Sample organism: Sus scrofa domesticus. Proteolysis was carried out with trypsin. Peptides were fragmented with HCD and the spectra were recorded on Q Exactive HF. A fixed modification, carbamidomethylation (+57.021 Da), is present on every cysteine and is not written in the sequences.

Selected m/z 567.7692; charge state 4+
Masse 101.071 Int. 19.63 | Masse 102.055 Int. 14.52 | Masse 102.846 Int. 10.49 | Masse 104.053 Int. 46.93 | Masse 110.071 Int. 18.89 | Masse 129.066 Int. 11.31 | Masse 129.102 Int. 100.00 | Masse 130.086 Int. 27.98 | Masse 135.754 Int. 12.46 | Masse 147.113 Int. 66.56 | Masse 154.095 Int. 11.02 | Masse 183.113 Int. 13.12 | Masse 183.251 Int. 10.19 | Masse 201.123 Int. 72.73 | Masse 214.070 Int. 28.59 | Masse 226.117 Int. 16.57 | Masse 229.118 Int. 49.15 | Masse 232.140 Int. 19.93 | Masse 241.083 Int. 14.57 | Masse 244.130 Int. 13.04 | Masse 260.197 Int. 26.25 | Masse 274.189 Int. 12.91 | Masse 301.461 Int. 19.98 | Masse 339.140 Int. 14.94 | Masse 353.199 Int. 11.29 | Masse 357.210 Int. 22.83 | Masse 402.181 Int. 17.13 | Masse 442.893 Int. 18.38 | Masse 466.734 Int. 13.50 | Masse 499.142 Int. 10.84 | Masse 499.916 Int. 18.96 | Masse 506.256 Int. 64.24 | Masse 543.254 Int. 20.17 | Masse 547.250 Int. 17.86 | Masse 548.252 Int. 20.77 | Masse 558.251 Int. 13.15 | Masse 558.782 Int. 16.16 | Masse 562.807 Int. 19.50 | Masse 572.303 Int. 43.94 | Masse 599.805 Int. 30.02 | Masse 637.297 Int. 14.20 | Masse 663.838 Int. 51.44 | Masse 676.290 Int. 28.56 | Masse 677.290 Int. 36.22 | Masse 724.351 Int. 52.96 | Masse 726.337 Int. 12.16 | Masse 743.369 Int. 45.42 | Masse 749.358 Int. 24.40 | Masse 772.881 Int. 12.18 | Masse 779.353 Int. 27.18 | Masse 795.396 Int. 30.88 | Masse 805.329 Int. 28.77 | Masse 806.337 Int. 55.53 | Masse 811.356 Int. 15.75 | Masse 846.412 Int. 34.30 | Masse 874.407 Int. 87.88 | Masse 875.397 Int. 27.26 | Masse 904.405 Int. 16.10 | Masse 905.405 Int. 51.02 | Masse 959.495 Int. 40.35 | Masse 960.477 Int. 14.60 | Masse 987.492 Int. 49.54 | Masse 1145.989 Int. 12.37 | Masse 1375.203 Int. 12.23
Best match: SDKKPDREEIQMSSMGSNTK [0.90]
PTMs: none
Monoisotopic mass: 2267.0522 Da
Share of listed intensity explained: 31%
Bonds covered: 9 of 19
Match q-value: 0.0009
Annotation: 101.071 Imm-Q; 102.055 Imm-E; 104.053 Imm-M; 129.102 y1-H2O; 130.086 y1-NH3; 147.113 y1; 442.893 b11^3; 506.256 y5; 543.254 b9^2; 599.805 b10^2; 637.297 y6; 663.838 b11^2; 772.881 b13^2; 811.356 y8; 905.405 y16^2